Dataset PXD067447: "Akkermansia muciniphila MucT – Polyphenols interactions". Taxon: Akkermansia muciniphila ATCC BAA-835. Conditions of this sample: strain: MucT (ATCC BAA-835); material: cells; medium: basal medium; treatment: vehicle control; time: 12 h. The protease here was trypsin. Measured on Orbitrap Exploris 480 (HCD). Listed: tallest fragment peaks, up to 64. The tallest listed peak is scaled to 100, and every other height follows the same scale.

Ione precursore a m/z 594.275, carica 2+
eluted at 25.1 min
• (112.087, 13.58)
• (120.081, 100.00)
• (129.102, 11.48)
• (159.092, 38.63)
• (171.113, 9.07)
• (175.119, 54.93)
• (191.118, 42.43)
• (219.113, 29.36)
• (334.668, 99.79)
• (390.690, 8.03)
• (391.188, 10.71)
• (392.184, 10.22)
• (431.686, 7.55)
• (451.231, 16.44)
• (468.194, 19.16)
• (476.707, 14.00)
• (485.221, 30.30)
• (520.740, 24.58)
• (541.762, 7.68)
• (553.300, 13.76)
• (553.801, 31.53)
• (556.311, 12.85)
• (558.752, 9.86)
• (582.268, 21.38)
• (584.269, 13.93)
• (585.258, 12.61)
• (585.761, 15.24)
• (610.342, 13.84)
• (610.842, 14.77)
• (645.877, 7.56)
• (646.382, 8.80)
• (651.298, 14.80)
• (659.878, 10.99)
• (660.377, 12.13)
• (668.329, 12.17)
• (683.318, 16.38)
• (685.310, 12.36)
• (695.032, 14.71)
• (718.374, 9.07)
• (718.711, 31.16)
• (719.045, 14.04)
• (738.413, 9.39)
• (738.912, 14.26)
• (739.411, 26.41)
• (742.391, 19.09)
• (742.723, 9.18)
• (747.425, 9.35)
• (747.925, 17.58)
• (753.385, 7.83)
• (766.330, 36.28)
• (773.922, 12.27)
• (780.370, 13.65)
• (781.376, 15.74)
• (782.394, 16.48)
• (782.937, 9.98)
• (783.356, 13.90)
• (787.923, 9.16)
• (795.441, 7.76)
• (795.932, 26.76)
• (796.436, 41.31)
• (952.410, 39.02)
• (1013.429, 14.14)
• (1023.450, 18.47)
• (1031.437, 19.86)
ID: FAWDC[+71.0371]YRR (confidence 70%)
Fragment ions:
112.087,imm R-NH3
120.081,imm F
159.092,imm W
175.119,y1
191.118,a2
219.113,b2
334.668,y4++
392.184,y5++
476.707,y6-NH3++
485.221,y6++
520.740,y7++
585.761,precursor-NH3++
651.298,y4-NH3
668.329,y4
766.330,y5-NH3
783.356,y5
952.410,y6-NH3
1013.429,b7
1023.450,y7-NH3